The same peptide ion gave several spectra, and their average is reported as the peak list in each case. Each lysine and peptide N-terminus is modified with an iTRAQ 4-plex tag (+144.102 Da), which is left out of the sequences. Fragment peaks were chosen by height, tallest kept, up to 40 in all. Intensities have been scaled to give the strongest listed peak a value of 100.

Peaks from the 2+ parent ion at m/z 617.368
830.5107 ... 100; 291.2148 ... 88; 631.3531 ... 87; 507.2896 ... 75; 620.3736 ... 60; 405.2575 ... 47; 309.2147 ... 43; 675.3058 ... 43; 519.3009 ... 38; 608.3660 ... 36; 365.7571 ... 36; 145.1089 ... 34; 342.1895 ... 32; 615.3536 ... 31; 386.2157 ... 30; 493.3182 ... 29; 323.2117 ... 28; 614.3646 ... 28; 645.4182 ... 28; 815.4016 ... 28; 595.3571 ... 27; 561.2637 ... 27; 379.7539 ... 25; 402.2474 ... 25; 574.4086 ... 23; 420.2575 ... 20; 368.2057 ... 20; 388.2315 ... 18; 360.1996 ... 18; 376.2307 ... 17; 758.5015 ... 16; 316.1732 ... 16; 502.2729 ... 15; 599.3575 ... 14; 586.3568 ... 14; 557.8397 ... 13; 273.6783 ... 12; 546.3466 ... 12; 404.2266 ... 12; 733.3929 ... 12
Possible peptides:
- GTTPILSEK (0.99)
Elemental formula: C49[13C]6H96N12[15N]2O17 | Bonds covered: 5 of 8 | Order taken from the database: G1-T3, P4-I5
Annotation: 830.5107 = y6, 291.2148 = y1, 507.2896 = y3, 620.3736 = y4, 608.3660 = precursor-H2O++, 145.1089 = whole tag, 386.2157 = b3-H2O, 614.3646 = b5, 402.2474 = y2-H2O, 420.2575 = y2, 376.2307 = a3, 404.2266 = b3

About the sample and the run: The sample under study is from Plasmodium falciparum. Spectra were acquired by HCD fragmentation.